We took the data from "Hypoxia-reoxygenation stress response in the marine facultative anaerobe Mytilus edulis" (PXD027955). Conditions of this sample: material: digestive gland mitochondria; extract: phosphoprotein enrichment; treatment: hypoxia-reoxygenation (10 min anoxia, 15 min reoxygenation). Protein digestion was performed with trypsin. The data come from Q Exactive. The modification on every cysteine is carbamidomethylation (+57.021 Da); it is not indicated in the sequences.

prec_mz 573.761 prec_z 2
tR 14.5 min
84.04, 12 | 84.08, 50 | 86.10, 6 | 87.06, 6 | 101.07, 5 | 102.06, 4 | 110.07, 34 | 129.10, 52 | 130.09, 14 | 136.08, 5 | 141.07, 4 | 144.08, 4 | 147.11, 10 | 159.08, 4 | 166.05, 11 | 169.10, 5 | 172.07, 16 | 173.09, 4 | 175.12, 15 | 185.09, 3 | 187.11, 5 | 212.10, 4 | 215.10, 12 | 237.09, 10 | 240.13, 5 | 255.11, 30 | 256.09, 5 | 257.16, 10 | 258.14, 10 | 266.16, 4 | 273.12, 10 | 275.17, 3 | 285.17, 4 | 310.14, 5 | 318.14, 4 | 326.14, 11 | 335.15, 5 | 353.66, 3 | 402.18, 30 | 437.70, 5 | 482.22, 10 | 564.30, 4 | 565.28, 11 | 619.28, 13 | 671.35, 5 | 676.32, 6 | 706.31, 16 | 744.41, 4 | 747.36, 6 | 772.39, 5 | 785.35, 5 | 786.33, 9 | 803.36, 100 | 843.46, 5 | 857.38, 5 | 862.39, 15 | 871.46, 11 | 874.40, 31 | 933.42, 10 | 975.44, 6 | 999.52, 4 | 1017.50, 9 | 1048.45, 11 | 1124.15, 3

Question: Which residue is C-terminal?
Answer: Arginine, symbol R.

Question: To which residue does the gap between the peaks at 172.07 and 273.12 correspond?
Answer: They sit 101.05 apart, and that matches threonine (T) (residue mass 101.05).

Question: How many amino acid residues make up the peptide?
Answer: 10 amino acid residues.

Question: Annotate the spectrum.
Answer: 175.12 y1 +R; 335.15 y2 +C; 482.22 y3 +F; 619.28 y4 +H; 706.31 y5 +S; 353.66 y5++; 803.36 y6 +P; 402.18 y6++; 874.40 y7 +A; 437.70 y7++; 975.44 y8 +T; 172.07 b2 +NG; 273.12 b3 +T; 785.35 y6-H2O; 786.33 y6-NH3; 857.38 y7-NH3; 255.11 b3-H2O; 256.09 b3-NH3; 326.14 b4-H2O; 87.06 a1; 144.08 a2; 141.07 int. GT-H2O; 159.08 int. GT; 169.10 int. AP; 173.09 int. TA; 185.09 int. PS; 110.07 Imm-H

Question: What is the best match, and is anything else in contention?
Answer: NGTAPSHFCR, probability 99%
Likely also present: VDADANDQTAK [z=2] - 147.11 y1; 215.10 b2; 676.32 y6; 747.36 y7; 933.42 y9; 1048.45 y10